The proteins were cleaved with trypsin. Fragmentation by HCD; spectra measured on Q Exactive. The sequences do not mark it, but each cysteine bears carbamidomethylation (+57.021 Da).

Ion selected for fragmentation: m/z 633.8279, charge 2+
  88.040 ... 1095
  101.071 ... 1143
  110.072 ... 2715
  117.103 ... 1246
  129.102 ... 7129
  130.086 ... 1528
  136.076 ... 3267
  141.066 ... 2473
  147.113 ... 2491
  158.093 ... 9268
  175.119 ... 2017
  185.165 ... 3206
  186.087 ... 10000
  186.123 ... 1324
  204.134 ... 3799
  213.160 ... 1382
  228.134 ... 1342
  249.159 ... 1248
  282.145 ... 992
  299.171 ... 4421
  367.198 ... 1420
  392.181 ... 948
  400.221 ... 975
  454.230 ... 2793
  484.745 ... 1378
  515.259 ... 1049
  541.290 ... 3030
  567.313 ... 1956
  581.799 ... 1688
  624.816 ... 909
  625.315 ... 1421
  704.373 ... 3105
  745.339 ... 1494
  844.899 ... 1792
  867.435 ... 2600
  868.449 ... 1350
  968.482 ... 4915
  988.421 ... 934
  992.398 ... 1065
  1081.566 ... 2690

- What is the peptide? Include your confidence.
  NALTYHLSYGK - very strong

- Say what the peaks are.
  147.11 (y1) | 204.13 (y2) | 367.20 (y3) | 454.23 (y4) | 567.31 (y5) | 704.37 (y6) | 867.44 (y7) | 968.48 (y8) | 484.75 (y8 2+) | 1081.57 (y9) | 541.29 (y9 2+) | 186.09 (b2) | 299.17 (b3) | 400.22 (b4) | 129.10 (y1-H2O) | 130.09 (y1-NH3) | 186.12 (y2-H2O) | 282.15 (b3-NH3) | 158.09 (a2) | 624.82 (precursor-H2O 2+) | 625.32 (precursor-NH3 2+) | 515.26 (LTYH internal) | 110.07 (H immonium) | 136.08 (Y immonium)

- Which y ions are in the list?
  y1, y2, y3, y4, y5, y6, y7, y8 and y9.

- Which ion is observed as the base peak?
  At m/z 186.087 the ion is b2, which denotes the first 2 residues (NA), charge 1+.

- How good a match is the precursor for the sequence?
  The error is +0.6 ppm, given a calculated m/z of 633.8275.